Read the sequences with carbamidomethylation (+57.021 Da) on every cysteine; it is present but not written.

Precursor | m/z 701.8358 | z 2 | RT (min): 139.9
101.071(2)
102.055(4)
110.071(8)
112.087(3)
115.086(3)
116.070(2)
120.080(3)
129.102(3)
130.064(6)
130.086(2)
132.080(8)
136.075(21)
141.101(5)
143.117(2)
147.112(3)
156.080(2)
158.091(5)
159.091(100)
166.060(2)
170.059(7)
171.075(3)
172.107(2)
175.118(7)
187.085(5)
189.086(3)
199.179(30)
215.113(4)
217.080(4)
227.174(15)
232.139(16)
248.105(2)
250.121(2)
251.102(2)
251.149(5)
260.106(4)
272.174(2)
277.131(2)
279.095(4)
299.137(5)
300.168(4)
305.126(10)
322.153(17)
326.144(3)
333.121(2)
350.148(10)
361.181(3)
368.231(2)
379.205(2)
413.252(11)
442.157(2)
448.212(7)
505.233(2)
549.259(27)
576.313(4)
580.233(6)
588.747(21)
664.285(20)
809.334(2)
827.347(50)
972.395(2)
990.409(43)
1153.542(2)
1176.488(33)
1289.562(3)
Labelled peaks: 175.118 y1 +R, 232.139 y2 +G, 361.181 y3 +E, 448.212 y4 +S, 549.259 y5 +T, 664.285 y6 +D, 827.347 y7 +Y, 990.409 y8 +Y, 1176.488 y9 +W, 588.747 y9(2+), 1289.562 y10 +L, 227.174 b2 +LL, 413.252 b3 +W, 576.313 b4 +Y, 158.091 y1-NH3, 215.113 y2-NH3, 809.334 y7-H2O, 972.395 y8-H2O, 580.233 y9-NH3(2+), 199.179 a2, 171.075 int(TS-H2O), 189.086 int(TS), 217.080 int(DT), 251.102 int(YD-CO), 272.174 int(LW-CO), 279.095 int(YD), 300.168 int(LW), 322.153 int(WY-CO), 350.148 int(WY), 442.157 int(YYD), 102.055 imm E, 112.087 imm R-NH3, 136.075 imm Y, 159.091 imm W
Putative peptide: LLWYYDTSEGR
How sure: 0.99
Close rivals: none
Modified residues: none
Mass error: +0.4 ppm
Matched intensity: 82%
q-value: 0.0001
Protein match: Papilin (Bma-mig-6, A0A4E9FM26)
Location: 1121-1131
Species: Brugia malayi
Neutral mass: 1401.657 Da
Order taken from the database: none

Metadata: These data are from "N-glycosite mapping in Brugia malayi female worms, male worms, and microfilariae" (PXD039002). Source species: Brugia malayi. Sample conditions: material: whole worms; time: adult male; treatment: PNGase F deglycosylation in 18O water; extract: total tryptic peptides (no enrichment). Proteins were subjected to digestion with trypsin. Acquisition was done on Q Exactive.